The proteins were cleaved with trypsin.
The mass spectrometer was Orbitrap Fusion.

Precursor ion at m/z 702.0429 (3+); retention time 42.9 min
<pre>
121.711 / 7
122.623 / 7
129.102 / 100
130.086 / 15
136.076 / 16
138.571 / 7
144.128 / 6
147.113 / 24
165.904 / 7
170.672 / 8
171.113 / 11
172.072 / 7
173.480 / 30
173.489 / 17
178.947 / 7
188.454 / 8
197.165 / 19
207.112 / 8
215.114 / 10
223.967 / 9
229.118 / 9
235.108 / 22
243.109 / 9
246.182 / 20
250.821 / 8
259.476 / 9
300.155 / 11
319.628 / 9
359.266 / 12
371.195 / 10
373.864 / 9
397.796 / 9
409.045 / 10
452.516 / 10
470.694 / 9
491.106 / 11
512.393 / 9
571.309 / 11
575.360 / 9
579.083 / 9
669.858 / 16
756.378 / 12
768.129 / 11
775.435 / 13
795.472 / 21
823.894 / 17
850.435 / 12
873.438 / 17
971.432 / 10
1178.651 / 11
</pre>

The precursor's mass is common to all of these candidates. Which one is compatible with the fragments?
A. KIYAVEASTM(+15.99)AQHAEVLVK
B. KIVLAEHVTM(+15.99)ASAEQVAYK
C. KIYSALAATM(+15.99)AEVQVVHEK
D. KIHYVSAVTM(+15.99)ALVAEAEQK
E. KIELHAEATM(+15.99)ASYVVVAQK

Option A, KIYAVEASTM(+15.99)AQHAEVLVK.

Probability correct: 99%
Ions assigned: 147.113 [y1+]; 246.182 [y2+]; 359.266 [y3+]; 795.472 [y7+]; 571.309 [y10++]; 850.435 [y16++]; 575.360 [b5+]; 775.435 [b7+]; 823.894 [b15++]; 873.438 [b16++]; 129.102 [y1-H2O+]; 130.086 [y1-NH3+]; 1178.651 [y11-CH4SO+]; 756.378 [y14-H2O++]; 300.155 [internal AVE]; 371.195 [internal AVEA]; 136.076 [immonium Y]